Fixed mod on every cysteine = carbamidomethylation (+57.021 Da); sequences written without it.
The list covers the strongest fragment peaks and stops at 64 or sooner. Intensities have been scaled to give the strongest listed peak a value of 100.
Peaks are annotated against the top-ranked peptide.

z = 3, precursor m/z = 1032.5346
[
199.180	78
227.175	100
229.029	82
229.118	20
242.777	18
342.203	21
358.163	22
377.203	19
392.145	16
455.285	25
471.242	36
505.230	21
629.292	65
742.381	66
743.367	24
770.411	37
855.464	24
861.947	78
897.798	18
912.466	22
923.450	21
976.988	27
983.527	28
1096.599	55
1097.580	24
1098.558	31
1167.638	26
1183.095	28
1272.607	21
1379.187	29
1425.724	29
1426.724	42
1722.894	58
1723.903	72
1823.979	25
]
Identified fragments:
| m/z | ion |
|---|---|
| 227.175 | b2 |
| 861.947 | y15 2+ |
| 199.180 | a2 |
| 1723.903 | y15 13C |
| 742.381 | y6 |
| 629.292 | y5 |
| 1722.894 | y15 |
| 1096.599 | y9 |
| 1426.724 | y12 13C |
| 770.411 | b7-H2O |
| 471.242 | internal-LLDE |
| 1425.724 | y12 |
| 983.527 | y8 |
| 1183.095 | y21 2+ |
| 976.988 | y17 2+ |
| 1167.638 | y10 |
| 455.285 | b4 |
| 1097.580 | y19 2+ |
| 855.464 | y7 |
| 358.163 | internal-LDE |
| 912.466 | y16 2+ |
| 342.203 | internal-LLD |
| 505.230 | internal-LDEF |
| 229.118 | internal-LD |
| 377.203 | y3 |
| 392.145 | internal-DEF |
Potential peptides:
1. ILLDEFGNQIETPSIEEALQIIHDTEK: 99%
PTMs: none
Elemental formula: C137H219N33O48
Calculated mass: 3094.5710 Da
Error: +3.5 ppm
Explained intensity: 79%
Bonds covered: 15 of 26
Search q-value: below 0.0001
From protein: Calmodulin-regulated spectrin-associated protein 2 (CAMSAP2, Q08AD1)
Residues the ladder does not order: L3-D4, E5-F6, G7-N8, Q9-I10, P13-I15, H23-D24, T25-K27

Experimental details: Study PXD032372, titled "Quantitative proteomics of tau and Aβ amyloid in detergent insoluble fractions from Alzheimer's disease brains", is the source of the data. Source species: Homo sapiens. Experimental condition: material: frontal cortex; clinical group: Alzheimer's disease. Proteins were cut into peptides with trypsin. Measured on Orbitrap Eclipse (HCD).